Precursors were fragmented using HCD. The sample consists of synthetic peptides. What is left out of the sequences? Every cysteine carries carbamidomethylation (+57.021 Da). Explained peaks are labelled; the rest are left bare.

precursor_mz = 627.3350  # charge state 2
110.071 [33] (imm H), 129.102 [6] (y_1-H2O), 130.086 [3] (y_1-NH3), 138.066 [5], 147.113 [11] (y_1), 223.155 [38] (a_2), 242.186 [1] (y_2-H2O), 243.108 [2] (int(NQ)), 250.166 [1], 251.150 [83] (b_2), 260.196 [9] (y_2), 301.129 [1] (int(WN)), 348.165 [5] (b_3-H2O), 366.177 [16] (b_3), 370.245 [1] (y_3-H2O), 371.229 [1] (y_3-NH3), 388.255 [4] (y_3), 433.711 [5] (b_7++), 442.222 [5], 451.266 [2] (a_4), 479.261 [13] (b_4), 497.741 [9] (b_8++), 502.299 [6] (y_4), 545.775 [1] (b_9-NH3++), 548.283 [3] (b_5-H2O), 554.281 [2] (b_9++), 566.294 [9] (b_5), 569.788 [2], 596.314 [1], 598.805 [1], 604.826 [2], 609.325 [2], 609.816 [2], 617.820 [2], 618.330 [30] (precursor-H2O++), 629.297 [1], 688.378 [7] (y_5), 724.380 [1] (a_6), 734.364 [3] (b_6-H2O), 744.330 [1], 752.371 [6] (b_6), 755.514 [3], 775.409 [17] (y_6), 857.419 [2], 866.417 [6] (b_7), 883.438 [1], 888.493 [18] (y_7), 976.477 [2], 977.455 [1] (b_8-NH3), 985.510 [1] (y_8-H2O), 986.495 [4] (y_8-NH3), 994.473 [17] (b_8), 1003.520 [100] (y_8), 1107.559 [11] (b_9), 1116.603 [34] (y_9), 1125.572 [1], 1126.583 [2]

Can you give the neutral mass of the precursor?
The neutral mass is 1252.655 Da, from (m/z − 1.00728) × 2.

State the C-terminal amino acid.
K, that is, lysine.

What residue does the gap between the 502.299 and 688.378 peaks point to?
The distance between the peaks is 186.079, which fits the residue mass of tryptophan (W), 186.079.

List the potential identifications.
HLDLSWNQLK
Probability: 99%

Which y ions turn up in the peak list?
y1, y2, y3, y4, y5, y6, y7, y8 and y9.

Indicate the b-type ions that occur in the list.
b2, b3, b4, b5, b6, b7, b8 and b9.

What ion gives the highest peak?
Identity of m/z 1003.520: y_8 - the last 8 residues (DLSWNQLK), charge 1+.